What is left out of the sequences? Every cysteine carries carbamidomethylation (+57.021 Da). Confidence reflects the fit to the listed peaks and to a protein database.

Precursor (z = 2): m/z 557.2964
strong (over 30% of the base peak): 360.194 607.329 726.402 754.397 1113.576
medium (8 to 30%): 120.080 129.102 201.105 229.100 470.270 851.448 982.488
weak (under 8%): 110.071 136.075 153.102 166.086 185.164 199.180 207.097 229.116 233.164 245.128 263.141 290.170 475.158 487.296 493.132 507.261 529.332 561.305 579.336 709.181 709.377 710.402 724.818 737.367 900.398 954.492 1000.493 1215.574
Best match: RALEHFPML
Posterior probability: 99%
Mods: none; Molecular formula: C51H80N14O12S; Precursor mass error: -1.6 ppm; Explained intensity: 90%; Cleavages seen: 5 of 8; Source protein: Glycerol-3-phosphate dehydrogenase, mitochondrial (GPD2, P43304); Residues: 199-207; Neutral mass: 1112.578 Da
Assigned peaks: 110.071 is immonium H, 120.080 is immonium F, 201.105 is int. PM-CO, 229.100 is int. PM, 245.128 is int. FP, 263.141 is y2, 360.194 is y3, 470.270 is b4, 507.261 is y4, 579.336 is a5, 607.329 is b5, 726.402 is a6, 737.367 is b6-NH3, 754.397 is b6, 851.448 is b7, 954.492 is a8, 982.488 is b8, 1113.576 is parent

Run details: Sample details: organism: Homo sapiens infected with Mycobacterium bovis BCG; strain: THP-1; material: macrophage-like cells (PMA-differentiated); treatment: infection with BCG-GFP; extract: HLA class I-bound peptides (W6/32 immunoprecipitation); fraction: pooled odd HPLC fractions. Was there a digestion step? No, the peptides were measured without protease treatment. Instrument of acquisition: Orbitrap Fusion Lumos.